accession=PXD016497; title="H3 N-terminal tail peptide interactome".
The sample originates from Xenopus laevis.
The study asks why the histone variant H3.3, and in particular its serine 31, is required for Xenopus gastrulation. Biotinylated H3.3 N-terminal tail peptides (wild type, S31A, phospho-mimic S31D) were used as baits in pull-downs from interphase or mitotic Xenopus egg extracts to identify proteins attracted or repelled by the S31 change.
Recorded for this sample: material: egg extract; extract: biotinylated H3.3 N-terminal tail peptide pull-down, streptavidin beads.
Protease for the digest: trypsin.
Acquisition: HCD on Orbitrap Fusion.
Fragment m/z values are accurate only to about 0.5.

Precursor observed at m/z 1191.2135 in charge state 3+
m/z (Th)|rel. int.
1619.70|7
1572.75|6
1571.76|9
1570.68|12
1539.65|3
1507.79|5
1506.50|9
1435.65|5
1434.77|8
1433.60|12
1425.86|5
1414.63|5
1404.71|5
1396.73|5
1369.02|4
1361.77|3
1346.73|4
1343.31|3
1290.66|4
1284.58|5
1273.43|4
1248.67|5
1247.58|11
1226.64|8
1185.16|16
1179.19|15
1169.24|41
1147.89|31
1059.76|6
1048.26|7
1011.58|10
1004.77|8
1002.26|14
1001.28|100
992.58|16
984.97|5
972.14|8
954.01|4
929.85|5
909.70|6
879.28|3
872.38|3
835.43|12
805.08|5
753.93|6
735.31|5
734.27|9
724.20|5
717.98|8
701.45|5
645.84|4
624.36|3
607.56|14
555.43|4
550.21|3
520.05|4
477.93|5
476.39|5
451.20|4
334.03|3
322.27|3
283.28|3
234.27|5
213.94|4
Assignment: no confident match
Measured neutral mass: 3570.619 Da